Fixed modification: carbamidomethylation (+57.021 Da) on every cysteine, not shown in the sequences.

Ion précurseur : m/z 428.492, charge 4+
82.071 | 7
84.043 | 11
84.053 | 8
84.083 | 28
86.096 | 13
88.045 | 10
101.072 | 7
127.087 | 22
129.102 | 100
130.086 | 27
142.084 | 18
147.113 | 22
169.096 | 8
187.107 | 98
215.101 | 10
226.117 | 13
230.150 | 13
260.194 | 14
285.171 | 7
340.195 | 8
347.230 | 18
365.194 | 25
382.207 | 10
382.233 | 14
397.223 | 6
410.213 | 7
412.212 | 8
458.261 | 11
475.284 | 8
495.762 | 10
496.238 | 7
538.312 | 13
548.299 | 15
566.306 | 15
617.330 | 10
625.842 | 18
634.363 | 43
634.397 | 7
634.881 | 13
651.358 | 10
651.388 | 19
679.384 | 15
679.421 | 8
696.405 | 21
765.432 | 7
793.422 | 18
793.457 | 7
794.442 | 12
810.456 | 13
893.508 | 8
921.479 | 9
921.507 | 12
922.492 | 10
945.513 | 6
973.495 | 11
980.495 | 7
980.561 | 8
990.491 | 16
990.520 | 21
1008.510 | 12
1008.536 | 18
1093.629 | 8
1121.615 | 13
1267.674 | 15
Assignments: 84.043 [imm Q-NH3], 86.096 [imm L/I], 101.072 [imm Q], 129.102 [y1-H2O], 130.086 [y1-NH3], 147.113 [y1], 187.107 [a2], 215.101 [b2], 260.194 [y2], 347.230 [y3], 458.261 [y4-NH3], 475.284 [y4], 566.306 [internal PQRPS], 625.842 [y11-NH3++], 634.363 [y11++], 651.358 [b6-H2O], 679.384 [internal PQRPSL]
Candidate sequences:
* DVTKPQRPSLNQSIK [90%]
Formula: C73H127N23O24 | Calculated monoisotopic mass: 1709.9424 Da | Backbone bonds with an ion: 6 of 14 | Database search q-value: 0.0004 | Precursor neutral mass: 1709.939 Da

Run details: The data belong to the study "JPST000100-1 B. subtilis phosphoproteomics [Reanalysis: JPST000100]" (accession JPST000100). The analysed material came from Bacillus subtilis. Protease used: trypsin. Instrument used: TripleTOF 5600.